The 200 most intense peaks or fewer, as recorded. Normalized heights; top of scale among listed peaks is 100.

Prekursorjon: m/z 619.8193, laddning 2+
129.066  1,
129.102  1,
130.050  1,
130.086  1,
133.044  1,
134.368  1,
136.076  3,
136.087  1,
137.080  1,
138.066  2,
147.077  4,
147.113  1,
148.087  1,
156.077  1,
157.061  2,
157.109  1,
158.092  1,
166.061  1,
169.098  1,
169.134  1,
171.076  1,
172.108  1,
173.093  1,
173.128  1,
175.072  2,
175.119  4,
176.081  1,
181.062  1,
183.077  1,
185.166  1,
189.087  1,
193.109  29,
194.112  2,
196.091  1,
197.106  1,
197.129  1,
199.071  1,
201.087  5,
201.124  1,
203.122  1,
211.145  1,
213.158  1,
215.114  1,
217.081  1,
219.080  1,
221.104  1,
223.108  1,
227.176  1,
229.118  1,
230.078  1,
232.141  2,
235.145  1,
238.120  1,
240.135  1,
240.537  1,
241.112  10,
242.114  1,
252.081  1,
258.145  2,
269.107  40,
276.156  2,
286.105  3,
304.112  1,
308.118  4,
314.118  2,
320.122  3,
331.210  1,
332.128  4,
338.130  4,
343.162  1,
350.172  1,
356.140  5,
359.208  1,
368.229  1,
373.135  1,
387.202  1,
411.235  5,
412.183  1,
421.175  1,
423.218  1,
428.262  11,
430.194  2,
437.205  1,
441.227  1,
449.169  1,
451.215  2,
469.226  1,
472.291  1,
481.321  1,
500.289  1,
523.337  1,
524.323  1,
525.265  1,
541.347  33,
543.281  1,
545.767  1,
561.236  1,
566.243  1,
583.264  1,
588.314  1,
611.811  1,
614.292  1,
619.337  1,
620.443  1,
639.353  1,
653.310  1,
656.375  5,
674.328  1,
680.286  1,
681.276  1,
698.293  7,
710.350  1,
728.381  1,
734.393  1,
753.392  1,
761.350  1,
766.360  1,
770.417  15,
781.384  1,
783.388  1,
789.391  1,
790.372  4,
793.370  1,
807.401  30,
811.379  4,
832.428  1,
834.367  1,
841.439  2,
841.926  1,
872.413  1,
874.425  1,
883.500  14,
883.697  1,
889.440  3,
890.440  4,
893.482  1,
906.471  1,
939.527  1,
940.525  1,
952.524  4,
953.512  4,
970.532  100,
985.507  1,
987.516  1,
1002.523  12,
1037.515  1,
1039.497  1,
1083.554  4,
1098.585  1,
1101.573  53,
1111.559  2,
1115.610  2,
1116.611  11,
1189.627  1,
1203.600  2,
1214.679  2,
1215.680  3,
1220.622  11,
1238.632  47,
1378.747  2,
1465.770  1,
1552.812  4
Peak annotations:
  175.12 y1+ +R
  232.14 y2+ +G
  331.21 y3+ +V
  428.26 y4+ +P
  541.35 y5+ +L
  656.38 y6+ +D
  770.42 y7+ +N
  883.50 y8+ +I
  970.53 y9+ +S
  1101.57 y10+ +M
  269.11 b2+ +HM
  356.14 b3+ +S
  469.23 b4+ +I
  583.26 b5+ +N
  698.29 b6+ +D
  811.38 b7+ +L
  157.11 y1-H2O+
  158.09 y1-NH3+
  215.11 y2-NH3+
  411.24 y4-NH3+
  524.32 y5-NH3+
  639.35 y6-NH3+
  753.39 y7-NH3+
  952.52 y9-H2O+
  953.51 y9-NH3+
  1083.55 y10-H2O+
  338.13 b3-H2O+
  451.22 b4-H2O+
  566.24 b5-NH3+
  680.29 b6-H2O+
  793.37 b7-H2O+
  241.11 a2+
  441.23 a4+
  783.39 a7+
  1238.63 precursor+
  169.13 internal-PV-CO
  173.13 internal-SI-CO
  197.13 internal-PV
  201.12 internal-SI
  211.15 internal-LP
  219.08 internal-MS
  229.12 internal-DL
  230.08 internal-ND
  343.16 internal-IND
  430.19 internal-SIND
  242.11 a2+ isotope
Putative IDs:
1. HMSINDLPVGR: very high, 99%
Modifications: none | Chemical formula: C52H87N17O16S | Calculated mass: 1237.6237 Da | Explained intensity: 65% | Backbone bonds with an ion: 10 of 10 | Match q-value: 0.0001 | Species: Trichoplusia ni

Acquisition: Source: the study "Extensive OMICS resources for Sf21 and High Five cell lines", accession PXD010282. The study covers Spodoptera frugiperda and Trichoplusia ni. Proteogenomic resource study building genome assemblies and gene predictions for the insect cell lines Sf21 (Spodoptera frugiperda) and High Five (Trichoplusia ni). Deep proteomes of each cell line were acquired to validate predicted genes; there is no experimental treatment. Digestion: trypsin. Fragments with a clear isotope pattern were recalculated as singly charged ions.